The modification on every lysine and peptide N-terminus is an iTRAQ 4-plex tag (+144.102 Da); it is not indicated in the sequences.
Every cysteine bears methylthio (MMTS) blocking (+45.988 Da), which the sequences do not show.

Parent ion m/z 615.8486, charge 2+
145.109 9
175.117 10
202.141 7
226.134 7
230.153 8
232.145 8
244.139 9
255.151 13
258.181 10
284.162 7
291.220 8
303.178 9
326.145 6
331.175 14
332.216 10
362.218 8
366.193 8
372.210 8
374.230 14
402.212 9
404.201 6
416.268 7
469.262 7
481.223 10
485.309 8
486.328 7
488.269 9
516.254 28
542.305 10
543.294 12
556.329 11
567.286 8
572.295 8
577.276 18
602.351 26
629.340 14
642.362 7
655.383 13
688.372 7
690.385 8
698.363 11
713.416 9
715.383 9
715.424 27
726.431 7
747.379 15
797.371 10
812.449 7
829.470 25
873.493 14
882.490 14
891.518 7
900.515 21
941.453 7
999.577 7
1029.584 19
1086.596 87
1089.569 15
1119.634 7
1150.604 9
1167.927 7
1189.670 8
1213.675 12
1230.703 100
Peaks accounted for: p 1230.703, b4 516.254, y6 602.351, y9 900.515, y10 1029.584, b5 629.340, b2 331.175, b6-H2O 698.363, y1 175.117, b3 402.212, tag ion 145.109, a2 303.178, y8-NH3 812.449, y4 416.268
Candidate sequences:
* GEANLSVGLAR [99%]
Calculated mass: 1229.6850 Da
Explained intensity: 33%
Backbone bonds with an ion: 7 of 10
Observed mass: 1229.683 Da
Stretches of unproven order: S6-V7, G8-A10

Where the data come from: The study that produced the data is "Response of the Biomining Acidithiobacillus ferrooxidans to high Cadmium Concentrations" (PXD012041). The sample derives from Acidithiobacillus ferrooxidans ATCC 53993. Conditions of this sample: strain: ATCC 53993; material: cells; itraq mix: control (114), adapted to 100 mM CdSO4 (115), 60 min shock in 75 mM CdSO4 (116). Digestion: trypsin. The spectra were recorded on TripleTOF 5600.